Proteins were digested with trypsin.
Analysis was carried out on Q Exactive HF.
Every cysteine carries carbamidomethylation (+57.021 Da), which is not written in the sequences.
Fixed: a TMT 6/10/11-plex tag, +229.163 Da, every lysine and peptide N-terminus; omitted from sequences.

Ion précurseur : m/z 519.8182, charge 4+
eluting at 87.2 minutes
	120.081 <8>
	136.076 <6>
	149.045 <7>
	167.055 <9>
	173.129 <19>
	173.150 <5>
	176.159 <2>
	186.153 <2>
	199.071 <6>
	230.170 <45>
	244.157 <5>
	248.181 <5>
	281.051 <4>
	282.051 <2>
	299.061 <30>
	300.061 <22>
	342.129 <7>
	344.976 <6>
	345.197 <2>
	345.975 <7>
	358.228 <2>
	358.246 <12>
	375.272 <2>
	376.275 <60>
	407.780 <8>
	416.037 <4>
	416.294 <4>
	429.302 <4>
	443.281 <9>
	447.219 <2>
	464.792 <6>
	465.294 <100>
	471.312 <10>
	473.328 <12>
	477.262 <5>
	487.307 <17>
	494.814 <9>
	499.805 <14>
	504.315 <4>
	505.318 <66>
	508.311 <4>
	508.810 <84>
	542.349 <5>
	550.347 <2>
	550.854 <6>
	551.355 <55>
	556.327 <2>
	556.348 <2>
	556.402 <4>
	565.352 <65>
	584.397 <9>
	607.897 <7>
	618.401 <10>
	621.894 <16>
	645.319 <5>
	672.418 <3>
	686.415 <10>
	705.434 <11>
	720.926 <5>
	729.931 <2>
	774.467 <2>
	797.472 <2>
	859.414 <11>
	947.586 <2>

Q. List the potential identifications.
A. QKVDSLLESLEK
Assignment confidence: 99%

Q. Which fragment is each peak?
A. tag ion = 230.170, y2-18^2 = 244.157, b1 = 358.228, b2^2 = 358.246, y1 = 376.275, b3^2 = 407.780, b4^2 = 465.294, y2-18 = 487.307, b5-18^2 = 499.805, y2 = 505.318, b5^2 = 508.810, b6-18^2 = 556.348, b6^2 = 565.352, y3 = 618.401, b7^2 = 621.894, b8^2 = 686.415, y4 = 705.434, b9-18^2 = 720.926, b9^2 = 729.931

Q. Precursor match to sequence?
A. The theoretical m/z is 519.8184, which gives an error of -0.5 ppm.